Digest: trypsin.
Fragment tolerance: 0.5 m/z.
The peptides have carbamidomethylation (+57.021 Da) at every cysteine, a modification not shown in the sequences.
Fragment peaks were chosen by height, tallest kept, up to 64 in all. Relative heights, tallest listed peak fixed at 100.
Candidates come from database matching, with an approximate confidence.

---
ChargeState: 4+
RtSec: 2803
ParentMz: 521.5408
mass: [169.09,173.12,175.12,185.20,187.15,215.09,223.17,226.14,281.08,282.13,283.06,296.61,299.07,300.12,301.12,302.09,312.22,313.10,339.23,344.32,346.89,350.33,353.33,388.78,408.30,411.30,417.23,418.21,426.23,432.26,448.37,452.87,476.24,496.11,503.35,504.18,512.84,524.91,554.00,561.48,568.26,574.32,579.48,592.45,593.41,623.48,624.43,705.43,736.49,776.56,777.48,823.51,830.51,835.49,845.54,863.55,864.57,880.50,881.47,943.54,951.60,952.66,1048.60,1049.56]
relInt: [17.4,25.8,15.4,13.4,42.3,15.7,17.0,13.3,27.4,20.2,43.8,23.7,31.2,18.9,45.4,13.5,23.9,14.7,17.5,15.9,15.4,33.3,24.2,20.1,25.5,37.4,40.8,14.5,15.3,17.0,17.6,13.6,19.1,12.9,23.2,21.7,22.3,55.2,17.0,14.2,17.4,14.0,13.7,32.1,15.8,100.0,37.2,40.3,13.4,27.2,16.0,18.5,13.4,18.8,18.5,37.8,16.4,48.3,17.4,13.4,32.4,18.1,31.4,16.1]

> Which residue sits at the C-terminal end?
Arginine, R.

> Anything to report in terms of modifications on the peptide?
Negative.

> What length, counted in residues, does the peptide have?
It has 21 residues.

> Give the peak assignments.
mz,ion
175.12,y1 +R
411.30,y3 +HV
623.48,y5 +PD
312.22,y5^2+
736.49,y6 +L
823.51,y7 +S
880.50,y8 +G
951.60,y9 +A
1048.60,y10 +P
524.91,y10^2+
350.33,y10^3+
568.26,y11^2+ +S
173.12,b2 +TA
299.07,b6^2+
624.43,y5 M+1
881.47,y8 M+1
952.66,y9 M+1
1049.56,y10 M+1

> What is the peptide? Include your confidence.
TAPARVPALASPAGSLPDHVR - 95%

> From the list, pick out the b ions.
b2 and b6.

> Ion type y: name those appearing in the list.
y1, y3, y5, y6, y7, y8, y9, y10 and y11.